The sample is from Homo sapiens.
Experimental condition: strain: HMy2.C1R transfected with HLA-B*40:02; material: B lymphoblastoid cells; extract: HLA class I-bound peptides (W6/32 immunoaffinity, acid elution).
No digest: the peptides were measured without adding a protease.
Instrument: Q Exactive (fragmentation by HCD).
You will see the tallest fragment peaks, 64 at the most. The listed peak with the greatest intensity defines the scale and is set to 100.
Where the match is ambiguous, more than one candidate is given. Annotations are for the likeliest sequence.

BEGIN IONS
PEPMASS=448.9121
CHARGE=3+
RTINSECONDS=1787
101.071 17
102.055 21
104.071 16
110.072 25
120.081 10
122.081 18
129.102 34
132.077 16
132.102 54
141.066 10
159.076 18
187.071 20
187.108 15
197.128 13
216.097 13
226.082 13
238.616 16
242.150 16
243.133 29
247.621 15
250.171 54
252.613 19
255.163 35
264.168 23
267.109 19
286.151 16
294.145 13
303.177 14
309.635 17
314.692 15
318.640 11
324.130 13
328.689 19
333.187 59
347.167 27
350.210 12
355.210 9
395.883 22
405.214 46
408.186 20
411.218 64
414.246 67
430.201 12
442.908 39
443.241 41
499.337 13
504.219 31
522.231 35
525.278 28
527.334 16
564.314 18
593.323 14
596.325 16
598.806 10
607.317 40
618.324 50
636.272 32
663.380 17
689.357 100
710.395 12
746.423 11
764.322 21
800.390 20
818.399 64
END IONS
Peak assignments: 132.10 [y1 +L]; 618.32 [y5]; 689.36 [y6 +A]; 818.40 [y7 +E]; 286.15 [b2 +RE]; 414.25 [b3 +K]; 527.33 [b4 +I]; 264.17 [b4^2]; 328.69 [b5^2 +E]; 607.32 [b10^2]; 243.13 [y2-H2O]; 800.39 [y7-H2O]; 255.16 [b4-H2O^2]; 598.81 [b10-NH3^2]; 499.34 [a4]; 442.91 [parent-H2O^3]; 443.24 [parent-NH3^3]; 102.06 [Imm-E]
Sequence: REKIEASRNEL
How sure: 99%
Mods: none
Molecular formula: C55H97N19O20
Intensity explained: 41%
Cleavages seen: 6 of 10
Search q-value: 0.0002
Order not fixed by the main ion series: R1-E2, S7-E10